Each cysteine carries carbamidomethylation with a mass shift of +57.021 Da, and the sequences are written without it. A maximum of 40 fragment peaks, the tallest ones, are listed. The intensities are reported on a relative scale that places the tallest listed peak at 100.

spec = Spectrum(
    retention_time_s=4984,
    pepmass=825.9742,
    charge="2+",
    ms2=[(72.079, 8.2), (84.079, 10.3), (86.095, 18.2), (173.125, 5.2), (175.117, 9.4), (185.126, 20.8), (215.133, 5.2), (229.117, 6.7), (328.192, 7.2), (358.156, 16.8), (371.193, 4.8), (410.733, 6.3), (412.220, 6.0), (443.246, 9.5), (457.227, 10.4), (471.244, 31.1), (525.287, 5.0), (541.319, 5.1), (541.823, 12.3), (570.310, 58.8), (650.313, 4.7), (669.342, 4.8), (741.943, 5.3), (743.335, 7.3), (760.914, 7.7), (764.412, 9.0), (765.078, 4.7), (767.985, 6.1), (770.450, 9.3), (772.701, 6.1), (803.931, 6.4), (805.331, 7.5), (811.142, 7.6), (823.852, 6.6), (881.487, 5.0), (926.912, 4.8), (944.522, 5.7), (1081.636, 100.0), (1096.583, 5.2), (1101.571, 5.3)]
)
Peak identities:
Imm-V 72.079
Imm-L/I 86.095
y1 175.117
internal IA 185.126
internal LD 229.117
b3 358.156
a4 443.246
b4 471.244
y10^2 541.319
b5 570.310
y7 770.450
b8 881.487
y10 1081.636
Proposed peptide: ELDLVPTIPQVSIAR (very likely)
Formula: C74H127N19O23 | Monoisotopic mass: 1649.9352 Da | Precursor error: -0.8 ppm | Matched intensity: 63% | From protein: Ferritin (L484_006935, W9QDL9) | Neutral mass: 1649.934 Da

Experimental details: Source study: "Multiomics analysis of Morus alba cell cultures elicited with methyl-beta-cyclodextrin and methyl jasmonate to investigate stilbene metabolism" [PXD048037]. Species: Morus alba. Sample conditions: material: suspension culture cells; extract: total protein, phenol extraction, tryptic digest. Digested with trypsin. Acquisition details: instrument 6550 iFunnel Q-TOF LC/MS, fragmentation CID.